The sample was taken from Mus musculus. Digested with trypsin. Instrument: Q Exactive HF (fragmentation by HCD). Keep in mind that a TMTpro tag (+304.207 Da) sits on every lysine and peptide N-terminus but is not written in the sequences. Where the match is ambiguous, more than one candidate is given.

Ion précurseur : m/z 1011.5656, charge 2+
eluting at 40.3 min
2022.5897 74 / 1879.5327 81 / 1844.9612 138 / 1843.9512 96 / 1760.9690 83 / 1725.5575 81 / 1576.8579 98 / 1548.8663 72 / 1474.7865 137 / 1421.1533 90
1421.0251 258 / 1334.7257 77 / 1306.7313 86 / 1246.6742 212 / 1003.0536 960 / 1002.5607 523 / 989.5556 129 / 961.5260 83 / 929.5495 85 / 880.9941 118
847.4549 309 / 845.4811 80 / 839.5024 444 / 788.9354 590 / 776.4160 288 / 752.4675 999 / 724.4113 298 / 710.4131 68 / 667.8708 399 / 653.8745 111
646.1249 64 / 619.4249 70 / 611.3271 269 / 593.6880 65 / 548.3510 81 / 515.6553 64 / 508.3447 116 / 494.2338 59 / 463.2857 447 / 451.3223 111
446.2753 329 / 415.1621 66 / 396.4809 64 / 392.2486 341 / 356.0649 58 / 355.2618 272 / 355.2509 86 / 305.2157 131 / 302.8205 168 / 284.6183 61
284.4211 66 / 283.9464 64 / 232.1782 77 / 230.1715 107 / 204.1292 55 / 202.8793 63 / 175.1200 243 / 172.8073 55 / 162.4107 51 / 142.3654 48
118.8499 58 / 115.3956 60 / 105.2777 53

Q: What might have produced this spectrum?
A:
- SRVESTEQLIEIASR (near certain, 99%)

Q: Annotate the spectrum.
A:
1003.05 → p-NH3++
788.94 → b11++
1002.56 → p-H2O++
667.87 → b9++
392.25 → b1+
446.28 → y4+
724.41 → b10++
611.33 → b8++
175.12 → y1+
1246.67 → y11+
1474.79 → y13+
305.22 → cleaved tag
880.99 → b13++
1576.86 → b11+
1306.73 → a9+
929.55 → y8+
1760.97 → b13+
548.35 → b2+
845.48 → b12++
1334.73 → b9+
1548.87 → a11+
619.42 → a3+

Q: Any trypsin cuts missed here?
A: missed=1; after R2.